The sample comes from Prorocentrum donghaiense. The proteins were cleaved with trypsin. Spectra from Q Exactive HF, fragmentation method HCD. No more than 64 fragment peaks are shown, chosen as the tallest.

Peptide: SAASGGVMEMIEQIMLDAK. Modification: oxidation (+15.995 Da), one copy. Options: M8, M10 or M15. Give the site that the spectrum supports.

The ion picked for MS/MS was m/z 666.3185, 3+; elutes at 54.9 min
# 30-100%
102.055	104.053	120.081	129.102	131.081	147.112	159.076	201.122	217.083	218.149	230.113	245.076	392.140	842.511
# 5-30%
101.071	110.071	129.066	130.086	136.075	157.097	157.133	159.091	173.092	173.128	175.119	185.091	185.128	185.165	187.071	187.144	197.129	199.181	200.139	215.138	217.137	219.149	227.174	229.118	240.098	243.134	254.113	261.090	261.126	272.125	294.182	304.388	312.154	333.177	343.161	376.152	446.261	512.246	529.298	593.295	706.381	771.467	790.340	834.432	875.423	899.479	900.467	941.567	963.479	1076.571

The peptide is SAASGGVMEMIEQIM[Oxidation]LDAK, with the modification on M15. y5 at 593.295, y6 at 706.381 and y8 at 963.479 can be matched with the modification on M15, but not with it on M10. Take y5 at 593.295, y6 at 706.381 and y8 at 963.479: this evidence fits M15 and not M8.

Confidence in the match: 99%
Assignments:
m/z 129.10: y1-18
m/z 159.08: b2
m/z 131.08: a2
m/z 104.05: Imm-M
m/z 147.11: y1
m/z 102.06: Imm-E
m/z 218.15: y2
m/z 201.12: y2-17
m/z 230.11: b3
m/z 963.48: y8
m/z 593.30: y5
m/z 333.18: y3
m/z 130.09: y1-17
m/z 101.07: Imm-Q
m/z 899.48: y8-64
m/z 706.38: y6
m/z 790.34: b9
m/z 512.25: b7-18
m/z 834.43: y7
m/z 446.26: y4
m/z 529.30: y5-64
m/z 200.14: y2-18
m/z 875.42: y16-18^2
m/z 376.15: internal M[Oxidation]LD
m/z 1076.57: y9